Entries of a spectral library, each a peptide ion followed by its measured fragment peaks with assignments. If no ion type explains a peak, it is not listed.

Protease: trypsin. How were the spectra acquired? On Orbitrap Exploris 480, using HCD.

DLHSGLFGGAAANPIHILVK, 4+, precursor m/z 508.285
101.071, 9.2 (int. GA-CO)
110.071, 8.6 (Imm-H)
115.087, 8.7 (int. AA-CO)
120.081, 100.0 (Imm-F)
129.066, 8.2 (int. GA)
129.102, 10.3 (y1-H2O)
130.086, 6.7 (y1-NH3)
143.081, 9.7 (int. AA)
147.113, 18.2 (y1)
186.087, 18.8 (int. AN)
200.104, 4.8 (int. GAA)
201.124, 4.5 (a2)
205.097, 5.7 (int. FG)
212.104, 4.1 (int. NP)
246.181, 5.4 (y2)
257.124, 10.1 (int. AAN)
318.181, 18.1 (int. GLF)
325.187, 10.9 (int. NPI)
366.178, 5.8 (b3)
410.274, 9.1 (y7^2)
458.784, 4.2 (y8-NH3^2)
467.296, 5.9 (y8^2)
492.220, 5.3 (b5-H2O)
502.810, 4.6 (y9^2)
510.230, 11.8 (b5)
538.333, 9.3 (y10^2)
595.323, 11.5 (a6)
605.306, 3.4 (b6-H2O)
609.411, 9.5 (y5)
623.314, 35.8 (b6)
630.874, 4.1 (y13^2)
631.370, 4.6 (y13^2 M+1)
770.389, 7.1 (b7)
819.544, 34.2 (y7)
884.421, 8.6 (b9)
933.588, 8.9 (y8)
1004.631, 5.4 (y9)
Assignment confidence: very strong, 99%

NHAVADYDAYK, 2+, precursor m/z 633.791
110.071, 16.5 (Imm-H)
129.102, 28.0 (y1-H2O)
130.086, 16.6 (y1-NH3)
136.076, 29.0 (Imm-Y)
147.113, 35.0 (y1)
209.103, 8.2 (int. HA)
224.113, 13.8 (a2)
235.082, 51.7 (b2-NH3)
252.109, 100.0 (b2)
305.136, 6.7 (b3-H2O)
306.120, 16.5 (b3-NH3)
310.176, 20.2 (y2)
323.145, 51.3 (b3)
381.213, 18.2 (y3)
405.190, 6.5 (b4-NH3)
422.215, 15.9 (b4)
465.162, 4.7 (int. ADYD)
493.246, 4.9 (b5)
496.236, 5.4 (y4)
576.770, 15.2 (y10^2)
608.274, 10.1 (b6)
624.788, 7.0 (parent-H2O^2)
625.284, 14.7 (parent-NH3^2)
659.303, 13.6 (y5)
771.334, 6.0 (b7)
774.334, 7.5 (y6)
845.367, 34.3 (y7)
886.376, 12.4 (b8)
940.373, 5.1 (b9-NH3)
944.434, 48.4 (y8)
957.403, 14.6 (b9)
1015.470, 71.7 (y9)
Assignment confidence: very strong, 99%

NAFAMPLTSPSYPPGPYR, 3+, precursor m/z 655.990
120.080, 65.8 (Imm-F)
136.075, 66.2 (Imm-Y)
158.093, 32.9 (a2)
175.119, 24.3 (y1)
183.149, 14.5 (int. PL-CO)
185.092, 11.5 (int. SP)
186.087, 25.7 (b2)
187.144, 9.4 (int. LT-CO)
197.128, 8.2 (int. LT-H2O)
211.143, 9.0 (int. PL)
215.139, 11.6 (int. LT)
219.113, 10.3 (int. AF)
254.111, 8.1 (int. SPS-H2O)
272.123, 10.8 (int. SPS)
333.155, 27.1 (b3)
343.684, 30.6 (y6^2)
404.193, 17.1 (b4)
535.232, 11.6 (b5)
589.311, 36.2 (y5)
686.361, 100.0 (y6)
849.415, 13.7 (y7)
936.448, 12.9 (y8)
1033.507, 34.1 (y9)
1120.542, 15.2 (y10)
1221.596, 15.6 (y11)
Assignment confidence: very strong, 99%

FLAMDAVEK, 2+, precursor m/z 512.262
102.056, 1.1 (Imm-E)
104.052, 1.0 (Imm-M)
120.081, 100.0 (Imm-F)
129.102, 4.8 (y1-H2O)
130.086, 2.2 (y1-NH3)
143.118, 10.1 (int. AV-CO)
147.113, 4.6 (y1)
157.133, 3.6 (int. LA-CO)
171.113, 5.0 (int. AV)
175.090, 1.1 (int. AM-CO)
185.128, 2.9 (int. LA)
203.084, 1.4 (int. AM)
233.164, 90.6 (a2)
258.144, 6.0 (y2-H2O)
261.159, 28.7 (b2)
276.154, 10.1 (y2)
286.139, 1.8 (int. DAV)
300.155, 1.1 (int. AVE)
318.111, 6.7 (int. AMD)
332.197, 4.7 (b3)
375.223, 5.2 (y3)
389.147, 9.9 (int. AMDA)
415.182, 1.1 (int. DAVE)
417.177, 1.4 (int. MDAV)
446.260, 8.3 (y4)
561.286, 8.9 (y5)
692.327, 18.8 (y6)
763.364, 94.8 (y7)
876.448, 15.1 (y8)
Assignment confidence: very strong, 99%

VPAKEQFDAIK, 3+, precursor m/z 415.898
101.071, 16.2 (Imm-Q)
102.055, 29.0 (Imm-E)
120.080, 76.7 (Imm-F)
129.102, 100.0 (y1-H2O)
130.086, 45.7 (y1-NH3)
147.112, 73.0 (y1)
169.133, 11.1 (a2)
197.128, 25.6 (b2)
331.234, 18.2 (y3)
525.282, 14.8 (y9^2)
573.811, 40.2 (y10^2)
703.385, 14.5 (y6-H2O)
850.431, 25.7 (y7)
978.517, 19.8 (y8)
1049.557, 12.7 (y9)
Assignment confidence: very strong, 99%

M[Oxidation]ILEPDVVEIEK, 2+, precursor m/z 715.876
129.102, 4.4 (y1-H2O)
147.113, 5.0 (y1)
197.128, 4.9 (b2-CH4SO)
215.138, 2.7 (int. LE-CO)
233.131, 100.0 (a2)
243.134, 5.2 (int. LE)
258.144, 3.3 (y2-H2O)
261.126, 49.5 (b2)
276.153, 3.5 (y2)
310.213, 5.4 (b3-CH4SO)
312.155, 3.8 (int. PDV)
346.215, 3.2 (a3)
374.210, 46.9 (b3)
389.239, 5.1 (y3)
411.223, 2.9 (int. PDVV)
439.257, 6.1 (b4-CH4SO)
464.753, 2.4 (y8^2)
475.259, 2.4 (a4)
503.253, 12.4 (b4)
518.282, 7.7 (y4)
540.266, 8.9 (int. PDVVE)
617.348, 6.1 (y5)
653.351, 7.6 (int. PDVVEI)
831.445, 2.9 (y7)
928.497, 87.2 (y8)
1039.534, 8.0 (y9-H2O)
1057.539, 31.9 (y9)
1170.624, 47.9 (y10)
1283.707, 2.7 (y11)
Assignment confidence: very strong, 99%